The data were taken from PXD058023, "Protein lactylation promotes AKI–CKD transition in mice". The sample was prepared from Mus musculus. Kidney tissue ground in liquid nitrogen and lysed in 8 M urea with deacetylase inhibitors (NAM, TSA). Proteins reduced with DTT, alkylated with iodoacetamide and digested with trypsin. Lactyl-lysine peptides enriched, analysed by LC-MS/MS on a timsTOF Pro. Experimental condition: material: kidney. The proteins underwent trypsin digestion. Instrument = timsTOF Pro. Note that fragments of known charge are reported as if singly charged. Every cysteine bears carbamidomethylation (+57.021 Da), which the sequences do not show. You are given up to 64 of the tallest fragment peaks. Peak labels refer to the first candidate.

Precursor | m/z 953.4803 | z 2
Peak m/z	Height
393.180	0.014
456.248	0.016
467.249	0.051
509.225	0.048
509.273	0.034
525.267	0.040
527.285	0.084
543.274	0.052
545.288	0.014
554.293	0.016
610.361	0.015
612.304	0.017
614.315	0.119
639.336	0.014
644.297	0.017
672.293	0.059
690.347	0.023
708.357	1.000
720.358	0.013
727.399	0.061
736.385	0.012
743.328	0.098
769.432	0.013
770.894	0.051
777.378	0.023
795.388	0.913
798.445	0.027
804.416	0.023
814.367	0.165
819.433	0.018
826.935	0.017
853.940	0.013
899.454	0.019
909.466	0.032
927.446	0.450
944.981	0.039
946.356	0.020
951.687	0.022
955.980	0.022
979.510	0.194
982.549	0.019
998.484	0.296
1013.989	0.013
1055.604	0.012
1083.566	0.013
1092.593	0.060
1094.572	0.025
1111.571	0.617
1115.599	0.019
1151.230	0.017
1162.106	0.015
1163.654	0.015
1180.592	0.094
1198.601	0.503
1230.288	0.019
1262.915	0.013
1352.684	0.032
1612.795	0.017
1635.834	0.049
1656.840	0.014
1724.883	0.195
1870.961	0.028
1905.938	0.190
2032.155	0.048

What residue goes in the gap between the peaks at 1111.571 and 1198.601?
gap=87.030; residue=serine (S); residue mass=87.032

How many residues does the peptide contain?
17 amino acid residues.

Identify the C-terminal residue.
The residue is tyrosine (Y).

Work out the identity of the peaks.
456.248 = int(PGSK[hydroxyisobutyryl]); 467.249 = y3; 509.225 = b4; 527.285 = int(PGSK[hydroxyisobutyryl]A); 644.297 = a5; 672.293 = b5; 690.347 = y6-H2O; 708.357 = y6; 720.358 = b14++; 743.328 = b6; 777.378 = y7-H2O; 795.388 = y7; 814.367 = b7; 853.940 = b16-H2O++; 899.454 = a8; 927.446 = b8; 979.510 = y9; 998.484 = b9; 1092.593 = y10; 1111.571 = b10; 1180.592 = b11-H2O; 1198.601 = b11; 1352.684 = b13; 1635.834 = b15-H2O; 1724.883 = b16

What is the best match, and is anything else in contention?
HNAWYAALALSPGSK[hydroxyisobutyryl]AY, probability 90%

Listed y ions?
y3, y6, y7, y9 and y10.

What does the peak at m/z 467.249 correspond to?
m/z 467.249 is y3: the last 3 residues (KAY), charge 1+.

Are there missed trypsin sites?
No missed sites.

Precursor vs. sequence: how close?
That is an error of +2.1 ppm, since the calculated m/z is 953.4783.